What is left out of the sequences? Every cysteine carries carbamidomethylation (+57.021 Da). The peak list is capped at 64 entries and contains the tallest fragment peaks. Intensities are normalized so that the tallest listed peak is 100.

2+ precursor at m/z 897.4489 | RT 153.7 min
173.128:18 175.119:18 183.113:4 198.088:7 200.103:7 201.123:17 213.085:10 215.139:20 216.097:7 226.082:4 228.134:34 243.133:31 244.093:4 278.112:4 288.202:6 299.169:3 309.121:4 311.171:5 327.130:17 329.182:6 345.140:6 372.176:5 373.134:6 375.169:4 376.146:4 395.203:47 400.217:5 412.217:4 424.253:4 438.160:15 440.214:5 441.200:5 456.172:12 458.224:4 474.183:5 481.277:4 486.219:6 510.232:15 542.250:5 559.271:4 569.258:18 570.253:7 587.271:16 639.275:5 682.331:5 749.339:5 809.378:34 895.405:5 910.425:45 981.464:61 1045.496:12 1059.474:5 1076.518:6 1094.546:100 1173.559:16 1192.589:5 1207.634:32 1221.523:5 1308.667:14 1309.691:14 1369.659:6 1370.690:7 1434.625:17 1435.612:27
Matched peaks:
175.119,y1
198.088,int NT-H2O
215.139,a2
216.097,int NT
226.082,int EN-H2O
243.133,b2
244.093,int EN
311.171,int NTI-H2O
327.130,int ENT-H2O
329.182,int NTI
345.140,int ENT
372.176,b3
373.134,int EEN
395.203,y3
458.224,a4
474.183,int EENT
486.219,b4
510.232,y4
559.271,a5
569.258,b5-H2O
587.271,b5
639.275,y5
809.378,y7
910.425,y8
981.464,y9
1094.546,y10
1207.634,y11
1308.667,y12
Ranking:
1) IEENTILATGLEDYGR (firm, 99%)
Chemical formula: C77H124N20O29; Calculated monoisotopic mass: 1792.8843 Da; Precursor error: -0.6 ppm; Intensity explained: 63%; Backbone bonds with an ion: 12 of 15; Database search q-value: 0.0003; Stretches of unproven order: I1-E2, G10-L11, Y14-G15

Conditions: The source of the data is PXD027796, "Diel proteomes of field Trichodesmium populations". Recorded for this sample: organism: Trichodesmium; material: colonies of mixed morphology; setting: open ocean surface, subtropical Atlantic; extract: SDS protein extract, tryptic digest. Proteolytic enzyme: trypsin. Acquisition instrument: Q Exactive HF.